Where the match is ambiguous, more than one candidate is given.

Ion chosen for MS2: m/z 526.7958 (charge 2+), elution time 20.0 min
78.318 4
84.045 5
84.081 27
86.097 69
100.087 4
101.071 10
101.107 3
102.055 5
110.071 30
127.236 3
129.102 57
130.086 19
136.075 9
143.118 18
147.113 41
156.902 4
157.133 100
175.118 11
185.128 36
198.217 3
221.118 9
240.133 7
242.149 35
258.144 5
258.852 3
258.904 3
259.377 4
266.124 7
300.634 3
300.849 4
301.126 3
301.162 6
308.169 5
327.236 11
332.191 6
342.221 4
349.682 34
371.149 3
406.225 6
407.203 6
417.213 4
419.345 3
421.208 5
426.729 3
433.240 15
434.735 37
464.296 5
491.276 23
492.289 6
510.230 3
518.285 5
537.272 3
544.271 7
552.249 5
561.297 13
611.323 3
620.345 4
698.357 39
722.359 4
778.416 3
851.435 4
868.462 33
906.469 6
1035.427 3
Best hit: ALGIHQTGQK
Reliability: very strong
Modified residues: none; Chemical formula: C45H77N15O14; Monoisotopic mass: 1051.5774 Da; Matched intensity: 81%; Backbone bonds with an ion: 9 of 9; Protein match: Transcriptional regulator QRICH1 (QRICH1, Q2TAL8); Protein's organism: Homo sapiens
Annotated peaks:
ion	m/z
imm. Q-NH3	84.05
imm. K-NH3	84.08
imm. L/I	86.10
imm. Q	101.07
imm. K	101.11
imm. H	110.07
y1-H2O	129.10
y1-NH3	130.09
y1	147.11
a2	157.13
b2	185.13
b3	242.15
y2-NH3	258.14
int. HQ	266.12
int. GIH	308.17
y3	332.19
y6(2+)	349.68
y7(2+)	406.23
y4	433.24
y8(2+)	434.74
a5	464.30
y9(2+)	491.28
b5	492.29
precursor-NH3(2+)	518.29
y5-NH3	544.27
y5	561.30
b6	620.35
y6	698.36
b8	778.42
y8-NH3	851.44
y8	868.46
b9	906.47

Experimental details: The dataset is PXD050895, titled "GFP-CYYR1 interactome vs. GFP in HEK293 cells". The sample was obtained from Homo sapiens. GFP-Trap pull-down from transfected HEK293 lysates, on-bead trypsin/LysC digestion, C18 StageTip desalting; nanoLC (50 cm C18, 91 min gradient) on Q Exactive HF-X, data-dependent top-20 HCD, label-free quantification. Conditions of this sample: strain: HEK293; material: cell lysate; extract: GFP-Trap affinity pull-down. Protein cleavage by trypsin. The instrument in this experiment was Q Exactive HF-X; ions were fragmented by HCD.